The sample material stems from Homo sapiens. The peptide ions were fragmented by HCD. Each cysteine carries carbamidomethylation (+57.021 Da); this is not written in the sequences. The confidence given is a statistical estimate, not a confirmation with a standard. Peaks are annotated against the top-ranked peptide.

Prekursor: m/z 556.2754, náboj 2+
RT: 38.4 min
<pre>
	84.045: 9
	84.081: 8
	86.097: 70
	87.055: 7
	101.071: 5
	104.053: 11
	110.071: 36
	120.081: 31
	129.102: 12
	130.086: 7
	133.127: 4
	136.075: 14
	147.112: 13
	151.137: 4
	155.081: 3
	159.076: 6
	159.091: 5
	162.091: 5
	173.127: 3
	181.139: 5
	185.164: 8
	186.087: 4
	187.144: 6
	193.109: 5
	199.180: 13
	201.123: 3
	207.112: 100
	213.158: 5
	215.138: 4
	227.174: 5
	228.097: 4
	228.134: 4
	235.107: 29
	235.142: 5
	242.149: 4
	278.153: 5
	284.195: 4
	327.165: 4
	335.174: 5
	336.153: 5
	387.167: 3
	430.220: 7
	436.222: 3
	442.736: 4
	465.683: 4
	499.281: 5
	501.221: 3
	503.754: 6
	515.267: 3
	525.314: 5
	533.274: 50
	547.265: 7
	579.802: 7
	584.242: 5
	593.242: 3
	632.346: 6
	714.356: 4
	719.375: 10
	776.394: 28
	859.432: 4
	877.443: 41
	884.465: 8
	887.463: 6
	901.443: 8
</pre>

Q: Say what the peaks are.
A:
147.112 → y1+ +K
278.153 → y2+ +M
335.174 → y3+ +G
436.222 → y4+ +T
533.274 → y5+ +P
632.346 → y6+ +V
719.375 → y7+ +S
776.394 → y8+ +G
877.443 → y9+ +T
235.107 → b2+ +SF
336.153 → b3+ +T
129.102 → y1-H2O+
130.086 → y1-NH3+
515.267 → y5-H2O+
859.432 → y9-H2O+
430.220 → y9-H2O++
503.754 → y10-H2O++
207.112 → a2+
547.265 → precursor-H2O++
159.076 → int. TG
387.167 → int. PTGM
84.081 → imm(K-NH3)
104.053 → imm(M)
120.081 → imm(F)

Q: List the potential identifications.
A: SFTGSVPTGMK, confident, 99%

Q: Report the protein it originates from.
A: 4-trimethylaminobutyraldehyde dehydrogenase (ALDH9A1, P49189), residues 229 to 239.

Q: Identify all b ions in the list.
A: b2 and b3.

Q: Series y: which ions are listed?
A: y1, y2, y3, y4, y5, y6, y7, y8 and y9.